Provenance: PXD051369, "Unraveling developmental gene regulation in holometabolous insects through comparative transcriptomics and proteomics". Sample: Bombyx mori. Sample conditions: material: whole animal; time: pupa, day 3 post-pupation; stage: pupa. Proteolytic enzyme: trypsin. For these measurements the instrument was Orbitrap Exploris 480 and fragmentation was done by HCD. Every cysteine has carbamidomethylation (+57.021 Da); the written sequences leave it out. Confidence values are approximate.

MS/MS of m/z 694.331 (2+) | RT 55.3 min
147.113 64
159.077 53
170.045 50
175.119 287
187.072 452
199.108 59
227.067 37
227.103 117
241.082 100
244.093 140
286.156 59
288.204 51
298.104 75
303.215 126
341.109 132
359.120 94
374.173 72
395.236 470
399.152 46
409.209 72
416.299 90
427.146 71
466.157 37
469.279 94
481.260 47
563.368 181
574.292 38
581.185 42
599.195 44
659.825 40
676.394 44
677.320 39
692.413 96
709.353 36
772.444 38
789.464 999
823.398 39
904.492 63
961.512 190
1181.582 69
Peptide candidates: {"(-17.03)-QEGEGDPEFIKR": "99%"}
PTMs: cyclisation to pyroglutamate on the N-terminus
Share of listed intensity explained: 83%
Measured neutral mass: 1386.647 Da
Stretches of unproven order: Q1-E2
Peak assignments:
  789.46 y6
  395.24 y6++
  187.07 internal EG
  175.12 y1
  961.51 y8
  563.37 y4
  244.09 internal GEG
  303.22 y2
  227.10 internal PE
  241.08 b2
  692.41 y5
  359.12 internal GEGD
  416.30 y3
  298.10 b3
  374.17 internal PEF
  427.15 b4
  904.49 y7
  199.11 internal PE-CO
  159.08 internal EG-CO
  481.26 y8++
  399.15 a4
  599.20 b6
  581.19 b6-H2O
  772.44 y6-NH3
  574.29 y10++
  466.16 b5-H2O